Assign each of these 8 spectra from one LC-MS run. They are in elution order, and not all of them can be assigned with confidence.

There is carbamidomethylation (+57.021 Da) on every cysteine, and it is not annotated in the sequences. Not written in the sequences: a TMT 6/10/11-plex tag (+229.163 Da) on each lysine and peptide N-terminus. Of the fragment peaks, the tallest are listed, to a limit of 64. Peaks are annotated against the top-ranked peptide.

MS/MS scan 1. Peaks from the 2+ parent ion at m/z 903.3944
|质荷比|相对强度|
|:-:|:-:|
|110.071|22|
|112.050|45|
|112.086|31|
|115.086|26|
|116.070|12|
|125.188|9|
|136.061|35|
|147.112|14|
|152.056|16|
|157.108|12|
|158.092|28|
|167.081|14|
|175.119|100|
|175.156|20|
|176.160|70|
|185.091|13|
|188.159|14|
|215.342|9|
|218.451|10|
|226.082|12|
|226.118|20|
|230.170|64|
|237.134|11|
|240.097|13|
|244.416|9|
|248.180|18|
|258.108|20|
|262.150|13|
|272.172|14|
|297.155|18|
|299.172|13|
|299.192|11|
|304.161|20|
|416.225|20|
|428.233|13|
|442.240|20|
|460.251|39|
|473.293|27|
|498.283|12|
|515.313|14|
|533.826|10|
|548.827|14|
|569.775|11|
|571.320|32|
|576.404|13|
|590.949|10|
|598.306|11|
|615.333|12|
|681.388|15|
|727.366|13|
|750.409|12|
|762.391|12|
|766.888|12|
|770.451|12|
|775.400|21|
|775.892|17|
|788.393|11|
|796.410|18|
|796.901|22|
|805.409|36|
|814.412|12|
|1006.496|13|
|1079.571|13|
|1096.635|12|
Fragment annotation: y1 at 175.12; y2 at 262.15; y4 at 460.25; b2 at 515.31; y1-H2O at 157.11; y1-NH3 at 158.09; y4-H2O at 442.24; b2-NH3 at 498.28; b4-H3PO4 at 681.39; imm(R-NH3) at 112.09; whole tag at 230.17
Sequence: ERPS[Phospho]S[Phospho]REDTPSR
Probability correct: 45%
Competing matches: ERPSS[Phospho]REDT[Phospho]PSR (15%); ERPSS[Phospho]REDTPS[Phospho]R (10%); ERPS[Phospho]SREDT[Phospho]PSR (10%)
Too few site-determining ions to place the modification firmly.

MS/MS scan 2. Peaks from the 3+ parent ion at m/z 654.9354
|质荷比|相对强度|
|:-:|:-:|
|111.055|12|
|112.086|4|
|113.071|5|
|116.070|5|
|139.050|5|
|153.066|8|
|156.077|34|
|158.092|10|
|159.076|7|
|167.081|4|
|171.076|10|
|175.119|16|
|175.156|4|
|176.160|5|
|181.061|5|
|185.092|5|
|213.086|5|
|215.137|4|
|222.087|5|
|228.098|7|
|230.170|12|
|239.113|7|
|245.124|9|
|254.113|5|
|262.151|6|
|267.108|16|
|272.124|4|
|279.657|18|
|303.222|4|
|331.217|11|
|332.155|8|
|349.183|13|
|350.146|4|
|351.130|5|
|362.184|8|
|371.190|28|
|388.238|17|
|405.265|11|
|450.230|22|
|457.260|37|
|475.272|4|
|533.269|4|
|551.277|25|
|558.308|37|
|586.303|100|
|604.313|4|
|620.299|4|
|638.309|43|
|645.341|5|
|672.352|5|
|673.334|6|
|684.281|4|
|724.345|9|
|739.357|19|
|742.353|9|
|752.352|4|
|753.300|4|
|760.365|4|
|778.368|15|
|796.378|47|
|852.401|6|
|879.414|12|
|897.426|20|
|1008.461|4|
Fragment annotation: y1 at 175.12; y2 at 262.15; y3 at 349.18; y4 at 450.23; y5 at 551.28; y6 at 638.31; y7 at 739.36; y8 at 796.38; y9 at 897.43; b1 at 331.22; b2 at 388.24; b4 at 684.28; y1-NH3 at 158.09; y2-NH3 at 245.12; y3-NH3 at 332.16; y5-H2O at 533.27; y6-H2O at 620.30; y8-H2O at 778.37; y9-H2O at 879.41; y10-NH3 at 1008.46; b3-H3PO4 at 457.26; b4-H3PO4 at 586.30; b5-H3PO4 at 673.33; b5-H2O at 753.30; a1 at 303.22; int TG at 159.08; imm(R-NH3) at 112.09; whole tag at 230.17
Sequence: TGS[Phospho]ESS[Phospho]QTGTSTTSSR
Probability correct: 45%
Competing matches: TGSES[Phospho]S[Phospho]QTGTSTTSSR (35%); TGS[Phospho]ESSQT[Phospho]GTSTTSSR (5%)
Too few site-determining ions to place the modification firmly.

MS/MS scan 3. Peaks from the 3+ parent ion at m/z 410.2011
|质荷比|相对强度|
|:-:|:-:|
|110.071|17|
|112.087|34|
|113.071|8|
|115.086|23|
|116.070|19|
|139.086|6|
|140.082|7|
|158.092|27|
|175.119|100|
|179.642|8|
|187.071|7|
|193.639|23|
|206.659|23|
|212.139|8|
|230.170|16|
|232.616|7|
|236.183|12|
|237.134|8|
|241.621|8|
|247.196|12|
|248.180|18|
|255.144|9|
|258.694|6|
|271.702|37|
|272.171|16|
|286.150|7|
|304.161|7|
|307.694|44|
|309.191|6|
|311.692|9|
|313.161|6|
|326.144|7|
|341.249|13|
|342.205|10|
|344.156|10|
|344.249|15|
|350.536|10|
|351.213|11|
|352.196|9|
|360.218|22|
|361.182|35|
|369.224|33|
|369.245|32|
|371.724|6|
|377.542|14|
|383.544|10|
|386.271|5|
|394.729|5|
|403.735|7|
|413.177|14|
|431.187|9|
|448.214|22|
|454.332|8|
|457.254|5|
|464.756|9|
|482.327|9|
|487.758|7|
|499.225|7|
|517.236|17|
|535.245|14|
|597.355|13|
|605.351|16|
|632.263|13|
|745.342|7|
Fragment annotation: y1 at 175.12; y2 at 304.16; y3 at 361.18; y4 at 448.21; b1 at 386.27; b1++ at 193.64; b3++ at 307.69; y1-NH3 at 158.09; y2-H2O at 286.15; y3-NH3 at 344.16; y4-NH3 at 431.19; y5-H3PO4 at 517.24; y6-H3PO4 at 632.26; y7-H3PO4 at 745.34; b2-NH3 at 482.33; b3-NH3 at 597.36; b4-H3PO4++ at 342.21; p-H3PO4+++ at 377.54; imm(R-NH3) at 112.09; whole tag at 230.17
Sequence: RLDS[Phospho]SGER
Probability correct: 98%
Competing matches: n/a
Modified residues: phosphorylation on S4

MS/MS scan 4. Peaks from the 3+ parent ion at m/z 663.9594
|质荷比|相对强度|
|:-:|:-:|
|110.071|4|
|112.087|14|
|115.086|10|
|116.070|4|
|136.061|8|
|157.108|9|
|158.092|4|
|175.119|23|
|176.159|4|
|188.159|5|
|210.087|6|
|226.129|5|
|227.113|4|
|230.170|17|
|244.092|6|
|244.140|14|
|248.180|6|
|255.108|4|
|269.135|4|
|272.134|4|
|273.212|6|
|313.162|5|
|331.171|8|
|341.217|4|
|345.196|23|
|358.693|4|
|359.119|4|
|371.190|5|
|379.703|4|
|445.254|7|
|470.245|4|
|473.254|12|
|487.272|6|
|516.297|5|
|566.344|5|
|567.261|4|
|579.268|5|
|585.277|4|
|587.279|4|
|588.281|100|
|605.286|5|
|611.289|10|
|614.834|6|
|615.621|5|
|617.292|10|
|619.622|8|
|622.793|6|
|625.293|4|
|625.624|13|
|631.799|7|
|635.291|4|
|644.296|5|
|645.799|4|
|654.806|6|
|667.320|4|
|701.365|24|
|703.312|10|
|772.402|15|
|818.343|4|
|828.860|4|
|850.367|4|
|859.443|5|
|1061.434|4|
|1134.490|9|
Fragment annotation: y1 at 175.12; b1 at 345.20; b2 at 473.25; b3 at 588.28; b4 at 701.37; b5 at 772.40; b8 at 1134.49; b9++ at 645.80; b10++ at 703.31; y1-H2O at 157.11; y1-NH3 at 158.09; y2-H3PO4 at 244.14; y3-H3PO4 at 331.17; y4-H3PO4 at 487.27; y6-H3PO4++ at 379.70; int QD at 244.09; int DR at 272.13; imm(R-NH3) at 112.09; whole tag at 230.17
Sequence: DQDLASCDRDRSS[Phospho]R
Probability correct: 55%
Competing matches: DQDLASCDRDRS[Phospho]SR (45%)
Too few site-determining ions to place the modification firmly.

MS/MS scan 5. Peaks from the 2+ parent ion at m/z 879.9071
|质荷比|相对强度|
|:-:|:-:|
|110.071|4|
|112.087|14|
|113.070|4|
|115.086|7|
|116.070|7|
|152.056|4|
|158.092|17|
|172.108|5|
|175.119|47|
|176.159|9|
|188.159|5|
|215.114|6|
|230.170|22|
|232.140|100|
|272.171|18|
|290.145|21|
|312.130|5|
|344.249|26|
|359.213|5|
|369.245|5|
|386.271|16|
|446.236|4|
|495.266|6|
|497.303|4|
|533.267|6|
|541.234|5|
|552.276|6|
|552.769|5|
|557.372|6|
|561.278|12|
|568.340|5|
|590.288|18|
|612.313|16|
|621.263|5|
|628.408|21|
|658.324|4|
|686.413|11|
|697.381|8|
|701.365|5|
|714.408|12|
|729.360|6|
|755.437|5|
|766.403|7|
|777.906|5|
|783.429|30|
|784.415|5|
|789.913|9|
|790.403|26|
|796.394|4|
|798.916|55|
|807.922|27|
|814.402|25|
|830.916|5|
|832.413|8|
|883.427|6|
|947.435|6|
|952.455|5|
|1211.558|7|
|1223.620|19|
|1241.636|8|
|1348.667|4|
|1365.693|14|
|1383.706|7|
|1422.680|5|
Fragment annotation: y1 at 175.12; y2 at 232.14; y4 at 446.24; y5 at 533.27; b1 at 386.27; b5 at 714.41; y1-NH3 at 158.09; y2-NH3 at 215.11; b3-NH3 at 497.30; b4-NH3 at 568.34; b5-NH3 at 697.38; b6-H2O at 783.43; b6-NH3 at 784.42; a5 at 686.41; p-H3PO4++ at 830.92; imm(R-NH3) at 112.09; whole tag at 230.17
Sequence: RAGAESPT[Phospho]M[Oxidation]SVDGR
Probability correct: 45%
Competing matches: RAGAES[Phospho]PTM[Oxidation]SVDGR (30%); RAGAESPTM[Oxidation]S[Phospho]VDGR (10%)
Too few site-determining ions to place the modification firmly.

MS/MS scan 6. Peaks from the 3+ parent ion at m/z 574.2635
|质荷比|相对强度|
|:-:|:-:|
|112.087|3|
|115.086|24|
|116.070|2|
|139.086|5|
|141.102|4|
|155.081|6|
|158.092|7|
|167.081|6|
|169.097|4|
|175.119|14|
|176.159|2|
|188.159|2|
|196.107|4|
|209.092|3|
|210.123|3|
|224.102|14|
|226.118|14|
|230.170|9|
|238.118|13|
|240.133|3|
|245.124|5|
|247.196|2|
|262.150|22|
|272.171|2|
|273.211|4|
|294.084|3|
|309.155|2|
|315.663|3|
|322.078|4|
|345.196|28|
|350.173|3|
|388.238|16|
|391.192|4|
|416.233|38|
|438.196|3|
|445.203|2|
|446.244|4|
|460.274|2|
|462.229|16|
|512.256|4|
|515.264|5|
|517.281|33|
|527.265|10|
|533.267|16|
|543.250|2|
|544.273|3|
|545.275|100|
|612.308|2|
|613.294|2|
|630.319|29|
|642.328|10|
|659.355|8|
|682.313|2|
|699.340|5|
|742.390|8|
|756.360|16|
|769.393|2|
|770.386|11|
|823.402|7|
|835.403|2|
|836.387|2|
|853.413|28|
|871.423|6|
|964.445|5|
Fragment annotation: y1 at 175.12; b3 at 545.28; b5 at 699.34; b6 at 756.36; b7 at 853.41; y1-NH3 at 158.09; b3-H2O at 527.27; b7-H2O at 835.40; a3 at 517.28; imm(R-NH3) at 112.09
Sequence: EEGGPGPVST[Phospho]PDNR
Probability correct: 55%
Competing matches: EEGGPGPVS[Phospho]TPDNR (25%)
Too few site-determining ions to place the modification firmly.

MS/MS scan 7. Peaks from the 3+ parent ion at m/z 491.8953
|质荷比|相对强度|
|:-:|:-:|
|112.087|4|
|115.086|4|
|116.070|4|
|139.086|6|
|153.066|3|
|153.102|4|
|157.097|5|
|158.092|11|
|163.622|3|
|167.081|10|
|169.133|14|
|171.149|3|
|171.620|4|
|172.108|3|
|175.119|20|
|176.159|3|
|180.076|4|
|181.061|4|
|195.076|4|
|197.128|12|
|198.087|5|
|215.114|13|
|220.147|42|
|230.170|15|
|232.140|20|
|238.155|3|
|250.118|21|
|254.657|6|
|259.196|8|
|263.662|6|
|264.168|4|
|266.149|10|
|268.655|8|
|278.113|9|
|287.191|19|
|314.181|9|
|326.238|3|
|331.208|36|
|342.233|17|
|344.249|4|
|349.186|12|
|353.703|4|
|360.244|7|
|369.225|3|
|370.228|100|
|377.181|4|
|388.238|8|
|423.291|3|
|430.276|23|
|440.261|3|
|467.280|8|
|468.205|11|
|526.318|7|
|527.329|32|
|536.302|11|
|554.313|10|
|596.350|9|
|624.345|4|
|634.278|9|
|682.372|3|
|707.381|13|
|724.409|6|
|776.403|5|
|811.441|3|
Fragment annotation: y1 at 175.12; y2 at 232.14; y3 at 331.21; y4 at 430.28; y5 at 527.33; y5++ at 264.17; b1 at 287.19; b2 at 468.21; y1-NH3 at 158.09; y2-NH3 at 215.11; y3-NH3 at 314.18; y6-H3PO4 at 596.35; y7-H3PO4 at 724.41; y8-H3PO4 at 811.44; b2-H3PO4 at 370.23; b3-H3PO4 at 467.28; b4-H3PO4 at 554.31; b4-H2O at 634.28; b5-H3PO4 at 682.37; a1 at 259.20; int VG at 157.10; int PV-CO at 169.13; int PV at 197.13; imm(R-NH3) at 112.09; whole tag at 230.17
Sequence: GT[Phospho]PSQS[Phospho]PVVGR
Probability correct: 99%
Competing matches: n/a
Modified residues: phosphorylation on T2 and phosphorylation on S6

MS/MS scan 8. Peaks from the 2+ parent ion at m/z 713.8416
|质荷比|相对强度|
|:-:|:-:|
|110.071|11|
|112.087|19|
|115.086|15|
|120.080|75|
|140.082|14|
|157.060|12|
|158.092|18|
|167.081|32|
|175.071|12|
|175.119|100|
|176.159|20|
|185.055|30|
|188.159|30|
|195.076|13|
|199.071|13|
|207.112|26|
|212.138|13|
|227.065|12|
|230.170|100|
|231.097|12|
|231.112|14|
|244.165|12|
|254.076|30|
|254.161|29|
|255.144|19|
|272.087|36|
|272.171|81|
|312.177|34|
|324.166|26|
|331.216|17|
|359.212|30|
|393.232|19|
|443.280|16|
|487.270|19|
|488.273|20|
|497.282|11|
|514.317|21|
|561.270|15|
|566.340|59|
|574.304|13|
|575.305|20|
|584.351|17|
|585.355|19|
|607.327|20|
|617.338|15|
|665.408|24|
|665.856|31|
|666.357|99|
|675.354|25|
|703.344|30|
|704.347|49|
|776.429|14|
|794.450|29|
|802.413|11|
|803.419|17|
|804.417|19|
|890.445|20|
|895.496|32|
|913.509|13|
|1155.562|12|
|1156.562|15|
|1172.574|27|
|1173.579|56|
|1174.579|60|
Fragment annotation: y1 at 175.12; y2 at 272.17; b1 at 359.21; b2 at 487.27; b3 at 574.30; b4 at 703.34; b5 at 802.41; y1-NH3 at 158.09; y2-H2O at 254.16; y2-NH3 at 255.14; a1 at 331.22; a4 at 675.35; imm(R-NH3) at 112.09; whole tag at 230.17
Sequence: EQSEVSVS[Phospho]PR
Probability correct: 85%
Competing matches: EQSEVS[Phospho]VSPR (15%)
Too few site-determining ions to place the modification firmly.
Modified residues: phosphorylation on S8

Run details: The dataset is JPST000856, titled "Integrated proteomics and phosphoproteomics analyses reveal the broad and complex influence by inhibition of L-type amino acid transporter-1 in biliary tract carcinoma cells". Species: Homo sapiens. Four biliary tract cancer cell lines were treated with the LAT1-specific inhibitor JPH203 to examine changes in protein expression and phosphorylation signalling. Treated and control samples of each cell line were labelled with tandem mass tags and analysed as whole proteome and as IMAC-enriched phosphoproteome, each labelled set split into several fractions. The sample: strain: KKU-100; material: biliary tract cancer cells; extract: IMAC phosphopeptide enrichment. Proteins were digested with trypsin. Measurements were performed with Q Exactive as the instrument.